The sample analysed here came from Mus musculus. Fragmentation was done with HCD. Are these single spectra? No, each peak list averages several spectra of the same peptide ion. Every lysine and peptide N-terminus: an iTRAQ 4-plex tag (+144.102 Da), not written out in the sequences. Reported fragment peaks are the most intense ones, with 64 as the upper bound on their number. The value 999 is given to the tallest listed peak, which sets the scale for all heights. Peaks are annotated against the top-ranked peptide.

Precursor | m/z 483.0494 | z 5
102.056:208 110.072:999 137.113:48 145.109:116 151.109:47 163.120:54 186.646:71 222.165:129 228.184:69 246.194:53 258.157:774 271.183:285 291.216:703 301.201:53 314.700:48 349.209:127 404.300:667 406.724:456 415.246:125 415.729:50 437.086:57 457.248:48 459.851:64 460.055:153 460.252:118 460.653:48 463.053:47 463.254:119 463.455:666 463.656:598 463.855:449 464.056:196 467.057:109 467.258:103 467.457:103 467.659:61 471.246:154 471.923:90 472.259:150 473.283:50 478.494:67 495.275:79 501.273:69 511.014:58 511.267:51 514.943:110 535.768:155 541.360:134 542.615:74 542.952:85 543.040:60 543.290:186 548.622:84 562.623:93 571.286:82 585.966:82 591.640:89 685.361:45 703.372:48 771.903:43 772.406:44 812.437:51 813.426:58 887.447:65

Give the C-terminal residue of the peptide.
The residue is lysine (K).

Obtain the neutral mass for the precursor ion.
Computed: 2410.211 Da. Method: (m/z − 1.00728) × 5.

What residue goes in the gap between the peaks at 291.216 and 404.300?
That is a gap of 113.084, so it matches leucine or isoleucine (L/I) (residue mass 113.084).

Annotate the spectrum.
y1 +K (291.22) | y2 +L (404.30) | y3 +H (541.36) | y3 2+ (271.18) | y8 3+ (415.25) | y10 3+ +EE (501.27) | b1 2+ +R (151.11) | b3 2+ +VD (258.16) | b4 2+ +L (314.70) | b5-H3PO4 2+ (349.21) | b6-H3PO4 (812.44) | b6-H3PO4 2+ (406.72) | b7-H3PO4 2+ (471.25) | b8-H3PO4 2+ (535.77) | b9-H3PO4 2+ (571.29) | b11-H3PO4 2+ (771.90) | p-H3PO4 5+ (463.46) | int(EAK) (473.28) | imm(E) (102.06) | imm(H) (110.07) | tag ion (145.11) | p-H3PO4 5+ M+1 (463.66) | p-H3PO4 5+ M+2 (463.86) | p-H3PO4 5+ M+3 (464.06) | b11-H3PO4 2+ M+1 (772.41)

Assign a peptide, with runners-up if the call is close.
RVDLS[Phospho]DEEAKETEHLK
Probability correct: 99%

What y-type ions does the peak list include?
y1, y2, y3, y8 and y10.

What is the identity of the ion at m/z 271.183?
m/z 271.183: y3 2+, the last 3 residues (HLK), charge 2+.

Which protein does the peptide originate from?
DNA polymerase delta subunit 3 (Pold3, Q9EQ28), residues 302 to 317.